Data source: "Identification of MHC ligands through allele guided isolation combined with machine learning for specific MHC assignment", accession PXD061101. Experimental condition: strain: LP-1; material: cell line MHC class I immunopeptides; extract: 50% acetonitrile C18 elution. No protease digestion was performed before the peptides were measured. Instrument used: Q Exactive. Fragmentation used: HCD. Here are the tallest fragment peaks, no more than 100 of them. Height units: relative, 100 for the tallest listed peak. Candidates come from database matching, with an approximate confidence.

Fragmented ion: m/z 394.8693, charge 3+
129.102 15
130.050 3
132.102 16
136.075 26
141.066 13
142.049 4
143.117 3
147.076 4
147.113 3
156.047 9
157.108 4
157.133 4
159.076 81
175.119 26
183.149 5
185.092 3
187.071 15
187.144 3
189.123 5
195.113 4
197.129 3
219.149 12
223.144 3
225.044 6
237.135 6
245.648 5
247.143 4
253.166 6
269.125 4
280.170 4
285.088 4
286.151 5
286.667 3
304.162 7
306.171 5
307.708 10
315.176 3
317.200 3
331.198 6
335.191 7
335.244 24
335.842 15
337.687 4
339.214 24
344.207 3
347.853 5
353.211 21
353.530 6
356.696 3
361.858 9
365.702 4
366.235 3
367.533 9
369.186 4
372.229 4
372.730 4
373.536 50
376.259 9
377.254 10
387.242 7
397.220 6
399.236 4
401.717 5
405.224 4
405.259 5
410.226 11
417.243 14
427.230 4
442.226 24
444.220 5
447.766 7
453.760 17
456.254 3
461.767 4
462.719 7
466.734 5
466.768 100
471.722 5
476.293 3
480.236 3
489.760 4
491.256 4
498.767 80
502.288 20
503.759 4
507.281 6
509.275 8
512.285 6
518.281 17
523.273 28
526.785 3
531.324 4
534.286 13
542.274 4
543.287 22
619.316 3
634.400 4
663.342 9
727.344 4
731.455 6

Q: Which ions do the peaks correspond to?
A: 175.119 y1 +R; 304.162 y2 +E; 417.243 y3 +I; 727.344 y5 +YM(ox); 442.226 y6^2+ +R; 498.767 y7^2+ +L; 534.286 y8^2+ +A; 187.071 b2 +DA; 456.254 b4 +LR; 619.316 b5 +Y; 157.108 y1-H2O; 286.151 y2-H2O; 399.236 y3-H2O; 663.342 y5-CH4SO; 410.226 y6-CH4SO^2+; 466.768 y7-CH4SO^2+; 489.760 y7-H2O^2+; 502.288 y8-CH4SO^2+; 159.076 a2; 373.536 parent-CH4SO^3+; 136.075 immonium Y

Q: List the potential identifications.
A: DALRYM(ox)IER
Probability: 0.99
Could also be: -

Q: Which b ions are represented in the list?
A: b2, b4 and b5.